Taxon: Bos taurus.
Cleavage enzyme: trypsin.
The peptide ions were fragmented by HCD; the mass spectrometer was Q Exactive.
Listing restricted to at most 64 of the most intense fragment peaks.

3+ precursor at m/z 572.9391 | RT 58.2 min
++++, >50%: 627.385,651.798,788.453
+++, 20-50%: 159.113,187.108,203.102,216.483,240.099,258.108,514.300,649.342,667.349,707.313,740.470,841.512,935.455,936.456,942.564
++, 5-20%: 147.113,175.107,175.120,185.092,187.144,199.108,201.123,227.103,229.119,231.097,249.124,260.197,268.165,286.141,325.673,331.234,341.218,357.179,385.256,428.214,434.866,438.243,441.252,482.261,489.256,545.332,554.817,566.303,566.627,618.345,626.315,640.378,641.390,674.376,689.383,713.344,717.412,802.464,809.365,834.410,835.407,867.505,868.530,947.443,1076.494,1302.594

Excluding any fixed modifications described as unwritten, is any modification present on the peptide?
No reportable modification.

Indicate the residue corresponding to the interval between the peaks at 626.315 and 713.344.
The observed gap, 87.029, agrees with the residue mass of serine (S), 87.032.

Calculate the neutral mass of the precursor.
That works out to 1715.795 Da: (m/z − 1.00728) × 3.

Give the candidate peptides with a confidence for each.
- VSVEPEESFSHWQR (high, 99%)

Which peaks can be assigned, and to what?
175.120 is y1 +R, 489.256 is y3 +WQ, 626.315 is y4 +H, 713.344 is y5 +S, 357.179 is y5++, 947.443 is y7 +SF, 1076.494 is y8 +E, 1302.594 is y10 +PE, 651.798 is y10++, 809.365 is y13++ +SVE, 187.108 is b2 +VS, 707.313 is y11-H2O++, 268.165 is b3-H2O, 159.113 is a2

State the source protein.
Sulfite oxidase, mitochondrial (SUOX, Q3MHX0), residues 386 to 399.